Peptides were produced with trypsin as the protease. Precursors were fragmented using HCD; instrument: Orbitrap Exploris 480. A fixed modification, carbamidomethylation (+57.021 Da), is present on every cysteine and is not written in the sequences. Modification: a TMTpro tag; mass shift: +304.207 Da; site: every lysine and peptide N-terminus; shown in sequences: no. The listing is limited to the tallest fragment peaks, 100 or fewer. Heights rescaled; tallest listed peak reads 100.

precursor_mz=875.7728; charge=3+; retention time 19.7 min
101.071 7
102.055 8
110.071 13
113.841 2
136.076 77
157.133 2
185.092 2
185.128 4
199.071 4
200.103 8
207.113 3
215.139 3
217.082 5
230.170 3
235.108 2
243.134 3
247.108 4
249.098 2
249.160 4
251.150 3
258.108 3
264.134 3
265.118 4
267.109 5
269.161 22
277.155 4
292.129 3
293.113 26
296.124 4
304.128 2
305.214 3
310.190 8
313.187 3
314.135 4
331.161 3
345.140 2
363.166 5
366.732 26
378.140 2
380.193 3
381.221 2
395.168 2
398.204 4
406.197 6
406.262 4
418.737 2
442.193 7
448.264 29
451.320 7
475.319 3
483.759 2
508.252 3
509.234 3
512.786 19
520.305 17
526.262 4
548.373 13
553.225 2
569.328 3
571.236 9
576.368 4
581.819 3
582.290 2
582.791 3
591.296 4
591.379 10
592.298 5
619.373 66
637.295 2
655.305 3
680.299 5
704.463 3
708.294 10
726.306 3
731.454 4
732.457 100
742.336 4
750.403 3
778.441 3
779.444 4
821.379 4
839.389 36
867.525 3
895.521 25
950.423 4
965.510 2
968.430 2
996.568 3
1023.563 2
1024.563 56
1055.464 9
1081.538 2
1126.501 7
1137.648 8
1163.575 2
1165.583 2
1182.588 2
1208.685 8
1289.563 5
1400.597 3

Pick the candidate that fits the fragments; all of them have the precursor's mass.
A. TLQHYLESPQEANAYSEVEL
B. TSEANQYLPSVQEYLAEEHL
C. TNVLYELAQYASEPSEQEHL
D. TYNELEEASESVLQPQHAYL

C, sequence TNVLYELAQYASEPSEQEHL. Matched b and y fragment ions: 1 for A, 3 for B, 18 for C and 2 for D.

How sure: 0.99
Ion assignments:
ion	m/z
b4	732.457
immonium Y	136.076
b3	619.373
b6	1024.563
y7	839.389
internal YE	293.113
b5	895.521
y2	269.161
b2	520.305
immonium H	110.071
internal PSEQEH	708.294
a3	591.379
internal PSEQE	571.236
y9	1055.464
immonium E	102.055
internal AQ	200.103
b7	1137.648
b8	1208.685
y10	1126.501
immonium Q	101.071
internal PSEQ	442.193
internal LYE	406.197
y11	1289.563
internal SE	217.082
internal AQY	363.166
internal EH	267.109
y3	398.204
y8-H2O	950.423
y4	526.262
y7-H2O	821.379
internal YE-CO	265.118
internal SEP	314.135
internal LA	185.128
internal SEP-H2O	296.124
b1	406.262
internal LY	277.155
internal LY-CO	249.160
internal SE-H2O	199.071
y6	742.336
internal EL	243.134
internal EL-CO	215.139
y3-H2O	380.193
a6	996.568
y2-H2O	251.150
y5	655.305
intact tag	305.214
internal EQ	258.108
internal QY-CO	264.134
y12-NH3	1400.597
y4-H2O	508.252
a4	704.463
a5	867.525
y4-NH3	509.234
internal QY	292.129
internal YA-CO	207.113
internal LAQ	313.187
internal LA-CO	157.133
internal PS	185.092
internal QEH	395.168
internal EH-H2O	249.098
y5-H2O	637.295
internal YA	235.108
y8	968.430
internal SEQ	345.140